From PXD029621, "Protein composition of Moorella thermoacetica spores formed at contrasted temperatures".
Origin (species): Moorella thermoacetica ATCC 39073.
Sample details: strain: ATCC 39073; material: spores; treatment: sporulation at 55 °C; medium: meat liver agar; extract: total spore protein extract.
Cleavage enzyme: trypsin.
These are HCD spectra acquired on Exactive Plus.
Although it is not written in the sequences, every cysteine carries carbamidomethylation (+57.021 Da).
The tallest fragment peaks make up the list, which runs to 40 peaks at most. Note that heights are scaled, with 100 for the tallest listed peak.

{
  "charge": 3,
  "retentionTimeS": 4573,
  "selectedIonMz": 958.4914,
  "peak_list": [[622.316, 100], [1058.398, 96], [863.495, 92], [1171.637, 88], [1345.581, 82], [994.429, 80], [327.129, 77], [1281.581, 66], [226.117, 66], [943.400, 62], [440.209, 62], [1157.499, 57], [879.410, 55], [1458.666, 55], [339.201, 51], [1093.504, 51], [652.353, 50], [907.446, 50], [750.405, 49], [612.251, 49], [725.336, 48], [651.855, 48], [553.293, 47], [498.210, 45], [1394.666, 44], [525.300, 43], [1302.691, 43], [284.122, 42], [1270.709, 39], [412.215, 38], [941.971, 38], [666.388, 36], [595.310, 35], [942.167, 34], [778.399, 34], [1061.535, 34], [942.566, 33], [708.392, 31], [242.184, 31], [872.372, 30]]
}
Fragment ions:
| m/z | ion |
|---|---|
| 498.210 | y3 |
| 612.251 | y4 |
| 725.336 | y5 |
| 872.372 | y6 |
| 943.400 | y7 |
| 1157.499 | y9 |
| 1345.581 | y11 |
| 1458.666 | y12 |
| 242.184 | b2 |
| 525.300 | b5 |
| 750.405 | b7 |
| 863.495 | b8 |
| 595.310 | b11++ |
| 1302.691 | b12 |
| 651.855 | b12++ |
| 708.392 | b13++ |
| 879.410 | y7-CH4SO |
| 994.429 | y8-CH4SO |
| 1093.504 | y9-CH4SO |
| 1281.581 | y11-CH4SO |
| 1394.666 | y12-CH4SO |
| 284.122 | int(PAD) |
| 327.129 | int(PDN) |
| 339.201 | int(PQI) |
| 412.215 | int(KPAD) |
| 440.209 | int(IPDN) |
| 553.293 | int(PDNII) |
| 622.316 | int(PADPQI) |
| 652.353 | b12++ iso1 |
Proposed peptide: LKPADPQIPDNIILSTVDAM(ox)LNYCR [99%]
Elemental formula: C125H205N33O40S2 | Calculated monoisotopic mass: 2872.4463 Da | Backbone bonds with an ion: 14 of 24 | From protein: NADH-quinone oxidoreductase subunit B (nuoB, Q2RJU6) | Position in protein: 6-30 | Precursor neutral mass: 2872.452 Da | Order not shown by the fragments: L1-K2, P3-D5, P6-Q7, P9-N11, S15-T16, V17-D18, Y23-R25